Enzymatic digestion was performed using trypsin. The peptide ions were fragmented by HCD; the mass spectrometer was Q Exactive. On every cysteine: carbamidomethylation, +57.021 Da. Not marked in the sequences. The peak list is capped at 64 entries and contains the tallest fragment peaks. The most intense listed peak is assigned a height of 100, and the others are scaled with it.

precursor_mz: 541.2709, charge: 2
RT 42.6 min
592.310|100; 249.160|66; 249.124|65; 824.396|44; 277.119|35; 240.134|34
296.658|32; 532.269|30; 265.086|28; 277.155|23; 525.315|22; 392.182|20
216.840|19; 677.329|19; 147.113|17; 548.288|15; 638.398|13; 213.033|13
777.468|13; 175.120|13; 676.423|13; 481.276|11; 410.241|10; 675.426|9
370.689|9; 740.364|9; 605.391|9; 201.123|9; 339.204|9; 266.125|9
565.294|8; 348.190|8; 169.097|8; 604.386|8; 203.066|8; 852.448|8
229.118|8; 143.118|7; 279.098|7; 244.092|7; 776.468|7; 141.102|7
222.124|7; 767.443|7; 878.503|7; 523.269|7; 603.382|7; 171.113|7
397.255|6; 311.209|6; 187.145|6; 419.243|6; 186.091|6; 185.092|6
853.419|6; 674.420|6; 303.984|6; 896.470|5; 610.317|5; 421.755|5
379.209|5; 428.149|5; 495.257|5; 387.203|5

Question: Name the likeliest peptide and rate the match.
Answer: EKFEEMIR
Assignment confidence: 99%

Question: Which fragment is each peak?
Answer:
175.12  y1
419.24  y3
548.29  y4
677.33  y5
824.40  y6
240.13  b2-H2O
387.20  b3-H2O
532.27  precursor-H2O^2